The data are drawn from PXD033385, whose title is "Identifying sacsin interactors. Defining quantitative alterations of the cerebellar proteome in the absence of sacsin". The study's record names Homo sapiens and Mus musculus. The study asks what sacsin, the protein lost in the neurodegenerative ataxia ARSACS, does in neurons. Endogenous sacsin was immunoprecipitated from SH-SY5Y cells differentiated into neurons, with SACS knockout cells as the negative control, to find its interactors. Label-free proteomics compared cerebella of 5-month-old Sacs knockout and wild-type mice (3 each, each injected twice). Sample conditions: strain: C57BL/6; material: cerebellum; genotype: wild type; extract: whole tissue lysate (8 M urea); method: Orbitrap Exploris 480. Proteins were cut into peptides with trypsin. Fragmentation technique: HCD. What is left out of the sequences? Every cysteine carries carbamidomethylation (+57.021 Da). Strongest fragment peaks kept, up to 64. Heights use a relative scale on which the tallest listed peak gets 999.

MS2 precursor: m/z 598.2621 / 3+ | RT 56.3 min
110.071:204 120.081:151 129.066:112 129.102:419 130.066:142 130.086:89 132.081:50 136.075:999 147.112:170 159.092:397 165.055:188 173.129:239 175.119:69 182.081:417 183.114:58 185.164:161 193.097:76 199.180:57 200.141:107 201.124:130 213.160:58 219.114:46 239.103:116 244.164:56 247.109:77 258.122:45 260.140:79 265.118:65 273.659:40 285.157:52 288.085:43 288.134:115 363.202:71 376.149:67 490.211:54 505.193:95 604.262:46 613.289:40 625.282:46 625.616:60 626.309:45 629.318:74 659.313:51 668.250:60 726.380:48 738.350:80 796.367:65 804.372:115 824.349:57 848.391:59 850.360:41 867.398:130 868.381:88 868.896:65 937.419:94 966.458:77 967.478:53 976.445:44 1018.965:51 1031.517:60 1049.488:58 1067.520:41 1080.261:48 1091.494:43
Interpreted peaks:
182.081,y1
239.103,y2
200.141,b2
363.202,b3
738.350,b6
867.398,b7
966.458,b8
1067.520,b9
183.114,b2-NH3
850.360,b7-NH3
1049.488,b9-H2O
288.085,int. DDG
376.149,int. YPD
505.193,int. PDYE
604.262,int. PDYEV
136.075,imm(Y)
159.092,imm(W)
Assignment: AKYPDYEVTWADDGY
Confidence in the match: high
Lower-ranked matches: none
Modified residues: none
Theoretical neutral mass: 1791.7628 Da
Mass error: +0.9 ppm
Intensity explained: 40%
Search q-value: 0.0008
Protein's organism: Mus musculus
Observed mass: 1791.764 Da
Order not shown by the fragments: A1-K2, P4-Y6, W10-D13